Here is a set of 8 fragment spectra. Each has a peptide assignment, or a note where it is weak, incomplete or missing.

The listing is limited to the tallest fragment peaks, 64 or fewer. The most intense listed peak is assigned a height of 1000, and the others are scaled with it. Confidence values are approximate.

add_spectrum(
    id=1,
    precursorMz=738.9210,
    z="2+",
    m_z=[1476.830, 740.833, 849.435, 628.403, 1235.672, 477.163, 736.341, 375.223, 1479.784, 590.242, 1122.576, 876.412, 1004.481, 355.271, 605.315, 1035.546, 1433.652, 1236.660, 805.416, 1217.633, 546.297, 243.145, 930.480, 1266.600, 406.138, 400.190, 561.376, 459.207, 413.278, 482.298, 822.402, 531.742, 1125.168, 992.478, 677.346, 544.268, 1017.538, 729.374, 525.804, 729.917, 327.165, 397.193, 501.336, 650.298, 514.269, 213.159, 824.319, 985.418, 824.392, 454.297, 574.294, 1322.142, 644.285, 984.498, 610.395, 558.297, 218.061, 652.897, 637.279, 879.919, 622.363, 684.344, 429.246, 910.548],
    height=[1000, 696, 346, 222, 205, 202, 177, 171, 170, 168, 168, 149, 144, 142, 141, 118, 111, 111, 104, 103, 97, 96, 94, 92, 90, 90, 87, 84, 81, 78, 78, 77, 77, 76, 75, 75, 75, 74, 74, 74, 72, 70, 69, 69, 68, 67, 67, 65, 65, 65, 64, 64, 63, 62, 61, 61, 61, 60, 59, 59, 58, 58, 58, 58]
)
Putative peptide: KIISSVIMTEDIK [very strong]
Fragment assignments: 355.271 b(3)+ | 375.223 y(3)+ | 459.207 internal TEDI | 477.163 internal MTED | 605.315 y(5)+ | 610.395 b(6)-H2O+ | 628.403 b(6)+ | 729.917 p-H2O++ | 736.341 y(6)+ | 849.435 y(7)+ | 930.480 y(8)-H2O+ | 1017.538 y(9)-H2O+ | 1035.546 y(9)+ | 1122.576 y(10)+ | 1217.633 b(11)+ | 1235.672 y(11)+ | 1476.830 p+

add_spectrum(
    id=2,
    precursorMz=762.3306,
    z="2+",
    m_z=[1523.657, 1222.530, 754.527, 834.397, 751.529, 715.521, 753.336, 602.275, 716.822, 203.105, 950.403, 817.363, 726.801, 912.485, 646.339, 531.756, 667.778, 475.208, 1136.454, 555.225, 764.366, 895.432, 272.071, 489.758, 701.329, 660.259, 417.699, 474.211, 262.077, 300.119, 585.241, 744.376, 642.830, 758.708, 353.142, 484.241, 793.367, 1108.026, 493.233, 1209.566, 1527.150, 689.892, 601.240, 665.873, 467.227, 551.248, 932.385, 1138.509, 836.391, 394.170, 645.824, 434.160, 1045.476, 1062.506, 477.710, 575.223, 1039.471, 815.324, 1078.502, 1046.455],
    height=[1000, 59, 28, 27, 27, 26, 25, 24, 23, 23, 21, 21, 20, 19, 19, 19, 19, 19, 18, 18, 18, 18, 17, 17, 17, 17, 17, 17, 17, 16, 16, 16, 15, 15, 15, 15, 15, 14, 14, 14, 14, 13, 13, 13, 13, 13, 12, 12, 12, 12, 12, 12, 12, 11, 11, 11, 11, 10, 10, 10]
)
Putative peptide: ATEC(cam)LDVDEC(cam)RR [strong]
Fragment assignments: 417.699 y(6)++ | 475.208 y(7)++ | 531.756 y(8)++ | 602.275 y(4)-H2O+ | 667.778 y(10)-NH3++ | 726.801 y(11)++ | 753.336 p-H2O++ | 817.363 y(6)-NH3+ | 834.397 y(6)+ | 932.385 y(7)-NH3+ | 1045.476 y(8)-NH3+ | 1062.506 y(8)+ | 1222.530 y(9)+ | 1523.657 p+

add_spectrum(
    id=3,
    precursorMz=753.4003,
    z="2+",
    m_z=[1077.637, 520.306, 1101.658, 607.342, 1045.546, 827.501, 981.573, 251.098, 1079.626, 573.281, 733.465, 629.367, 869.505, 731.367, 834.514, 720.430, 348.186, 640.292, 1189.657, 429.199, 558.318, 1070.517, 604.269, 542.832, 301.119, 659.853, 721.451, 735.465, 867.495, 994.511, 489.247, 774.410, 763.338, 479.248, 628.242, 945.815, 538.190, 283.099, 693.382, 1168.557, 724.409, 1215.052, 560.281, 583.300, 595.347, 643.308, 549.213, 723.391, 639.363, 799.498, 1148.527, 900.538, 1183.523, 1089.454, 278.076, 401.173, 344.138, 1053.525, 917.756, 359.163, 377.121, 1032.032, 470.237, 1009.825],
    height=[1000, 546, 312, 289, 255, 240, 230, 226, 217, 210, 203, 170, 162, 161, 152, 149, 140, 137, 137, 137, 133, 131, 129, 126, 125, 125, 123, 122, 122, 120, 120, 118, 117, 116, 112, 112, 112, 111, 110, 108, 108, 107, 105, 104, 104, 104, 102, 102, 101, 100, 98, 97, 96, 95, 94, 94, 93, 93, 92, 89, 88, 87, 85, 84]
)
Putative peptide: GDAGQPLFLSPYIK [strong]
Fragment assignments: 283.099 b(4)-H2O+ | 301.119 b(4)+ | 520.306 y(4)+ | 607.342 y(5)+ | 720.430 y(6)+ | 867.495 y(7)+ | 1077.637 y(9)+

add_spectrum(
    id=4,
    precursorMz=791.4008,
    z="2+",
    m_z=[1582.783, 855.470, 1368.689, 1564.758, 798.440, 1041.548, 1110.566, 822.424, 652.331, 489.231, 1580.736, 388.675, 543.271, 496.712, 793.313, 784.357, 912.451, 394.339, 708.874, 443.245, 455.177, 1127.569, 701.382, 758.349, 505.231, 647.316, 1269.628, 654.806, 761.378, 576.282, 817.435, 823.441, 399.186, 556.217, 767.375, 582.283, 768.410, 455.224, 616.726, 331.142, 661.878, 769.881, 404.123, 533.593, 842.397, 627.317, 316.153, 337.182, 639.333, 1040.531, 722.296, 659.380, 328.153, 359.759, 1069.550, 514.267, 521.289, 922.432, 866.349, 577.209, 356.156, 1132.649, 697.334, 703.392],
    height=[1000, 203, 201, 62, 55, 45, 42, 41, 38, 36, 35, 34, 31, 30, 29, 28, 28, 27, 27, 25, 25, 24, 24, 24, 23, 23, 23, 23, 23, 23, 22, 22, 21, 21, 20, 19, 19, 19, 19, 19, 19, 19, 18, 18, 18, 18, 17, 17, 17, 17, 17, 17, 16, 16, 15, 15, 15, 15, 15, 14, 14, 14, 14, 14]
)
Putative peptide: (pyro)-QMLVSGQGPLVENAR [strong]
Fragment assignments: 356.156 b(3)+ | 455.224 b(4)+ | 489.231 y(4)+ | 701.382 y(6)+ | 784.357 b(8)+ | 798.440 y(7)+ | 855.470 y(8)+ | 1040.531 y(10)+ | 1110.566 y(11)-NH3+ | 1127.569 y(11)+

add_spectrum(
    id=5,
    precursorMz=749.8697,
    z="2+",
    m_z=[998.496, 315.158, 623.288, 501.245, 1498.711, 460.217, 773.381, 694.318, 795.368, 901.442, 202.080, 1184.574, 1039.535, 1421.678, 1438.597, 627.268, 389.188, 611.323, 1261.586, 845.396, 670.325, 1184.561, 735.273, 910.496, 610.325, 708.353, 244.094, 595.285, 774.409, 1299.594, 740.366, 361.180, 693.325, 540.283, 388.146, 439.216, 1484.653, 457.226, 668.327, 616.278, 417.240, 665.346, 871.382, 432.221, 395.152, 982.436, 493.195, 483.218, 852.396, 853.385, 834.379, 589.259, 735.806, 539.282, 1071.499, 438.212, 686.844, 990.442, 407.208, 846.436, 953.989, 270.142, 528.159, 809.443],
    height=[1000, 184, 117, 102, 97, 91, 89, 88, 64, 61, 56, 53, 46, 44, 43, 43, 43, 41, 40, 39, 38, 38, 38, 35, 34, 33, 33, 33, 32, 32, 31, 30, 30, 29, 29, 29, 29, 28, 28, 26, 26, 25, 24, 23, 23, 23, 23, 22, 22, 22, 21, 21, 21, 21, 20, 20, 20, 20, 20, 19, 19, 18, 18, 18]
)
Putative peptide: SNLWPGAYAYATGK [very strong]
Fragment assignments: 202.080 b(2)+ | 460.217 internal PGAYA | 501.245 b(4)+ | 539.282 y(5)+ | 610.325 y(6)+ | 708.353 b(7)-H2O+ | 773.381 y(7)+ | 901.442 y(9)+ | 998.496 y(10)+ | 1184.574 y(11)+

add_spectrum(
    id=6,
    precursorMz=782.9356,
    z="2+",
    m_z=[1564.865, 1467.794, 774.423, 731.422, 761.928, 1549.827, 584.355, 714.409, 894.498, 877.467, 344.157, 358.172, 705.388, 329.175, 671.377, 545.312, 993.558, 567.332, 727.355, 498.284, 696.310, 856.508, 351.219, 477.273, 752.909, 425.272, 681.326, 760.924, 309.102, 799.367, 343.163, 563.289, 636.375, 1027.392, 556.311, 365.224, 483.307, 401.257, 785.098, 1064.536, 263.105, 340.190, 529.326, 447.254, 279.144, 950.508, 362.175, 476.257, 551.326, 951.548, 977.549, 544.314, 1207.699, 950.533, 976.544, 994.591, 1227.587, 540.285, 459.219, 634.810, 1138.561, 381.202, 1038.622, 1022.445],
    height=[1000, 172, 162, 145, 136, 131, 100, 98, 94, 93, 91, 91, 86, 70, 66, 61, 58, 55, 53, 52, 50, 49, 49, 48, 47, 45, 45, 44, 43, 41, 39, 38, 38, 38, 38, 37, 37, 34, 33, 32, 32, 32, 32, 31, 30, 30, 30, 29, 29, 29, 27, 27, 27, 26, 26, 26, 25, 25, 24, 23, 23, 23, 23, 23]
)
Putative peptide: PPYTIVYFPVRGR [very strong]
Fragment assignments: 358.172 b(3)+ | 459.219 b(4)+ | 545.312 y(9)-NH3++ | 567.332 y(5)-NH3+ | 584.355 y(5)+ | 671.377 b(6)+ | 714.409 y(6)-NH3+ | 731.422 y(6)+ | 774.423 p-NH3++ | 877.467 y(7)-NH3+ | 894.498 y(7)+ | 976.544 y(8)-NH3+ | 977.549 y(8)-NH3+ iso1 | 993.558 y(8)+ | 1207.699 y(10)+ | 1467.794 y(12)+

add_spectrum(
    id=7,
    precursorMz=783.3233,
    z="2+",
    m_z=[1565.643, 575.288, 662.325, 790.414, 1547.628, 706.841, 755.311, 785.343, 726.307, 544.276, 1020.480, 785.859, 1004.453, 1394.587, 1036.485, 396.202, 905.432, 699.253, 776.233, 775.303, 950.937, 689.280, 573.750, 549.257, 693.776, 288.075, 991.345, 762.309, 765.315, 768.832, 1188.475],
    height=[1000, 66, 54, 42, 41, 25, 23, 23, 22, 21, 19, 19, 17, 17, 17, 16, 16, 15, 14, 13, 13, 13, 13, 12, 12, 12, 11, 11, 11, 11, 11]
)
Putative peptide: EEEEEEEEEEKK [weak]
Fragment assignments: 662.325 y(5)+ | 1565.643 p+

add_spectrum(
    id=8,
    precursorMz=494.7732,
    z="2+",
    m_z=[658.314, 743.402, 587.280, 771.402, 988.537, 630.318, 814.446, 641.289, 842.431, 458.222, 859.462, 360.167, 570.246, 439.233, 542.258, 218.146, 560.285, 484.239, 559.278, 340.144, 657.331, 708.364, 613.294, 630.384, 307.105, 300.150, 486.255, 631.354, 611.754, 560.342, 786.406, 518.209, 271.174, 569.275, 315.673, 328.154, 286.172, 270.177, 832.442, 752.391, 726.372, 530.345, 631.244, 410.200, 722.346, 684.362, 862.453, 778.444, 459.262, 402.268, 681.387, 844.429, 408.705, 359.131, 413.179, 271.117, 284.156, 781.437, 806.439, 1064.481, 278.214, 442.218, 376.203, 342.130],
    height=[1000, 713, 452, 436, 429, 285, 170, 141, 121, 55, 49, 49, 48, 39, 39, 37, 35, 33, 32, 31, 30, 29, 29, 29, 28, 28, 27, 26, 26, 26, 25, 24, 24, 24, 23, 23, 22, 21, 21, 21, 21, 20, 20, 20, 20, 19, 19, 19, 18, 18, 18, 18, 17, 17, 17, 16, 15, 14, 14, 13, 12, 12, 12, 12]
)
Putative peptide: RSDVEAIAK [moderate]
Fragment assignments: 218.146 y(2)+ | 402.268 y(4)+ | 486.255 p-NH3++ | 569.275 b(5)-H2O+ | 570.246 b(5)-NH3+ | 587.280 b(5)+ | 630.318 a(6)+ | 630.384 y(6)+ | 641.289 b(6)-NH3+ | 658.314 b(6)+ | 743.402 a(7)+ | 771.402 b(7)+ | 814.446 y(8)-H2O+ | 832.442 y(8)+ | 842.431 b(8)+ | 988.537 p+

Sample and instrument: Biological source: Mus musculus. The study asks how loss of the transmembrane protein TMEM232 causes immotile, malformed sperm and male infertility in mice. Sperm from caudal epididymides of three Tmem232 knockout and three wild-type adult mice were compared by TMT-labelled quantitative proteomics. The protease here was trypsin. Analysis was carried out on timsTOF Pro. The peak lists were processed by MaxQuant, which moves fragments of known charge to their 1+ m/z.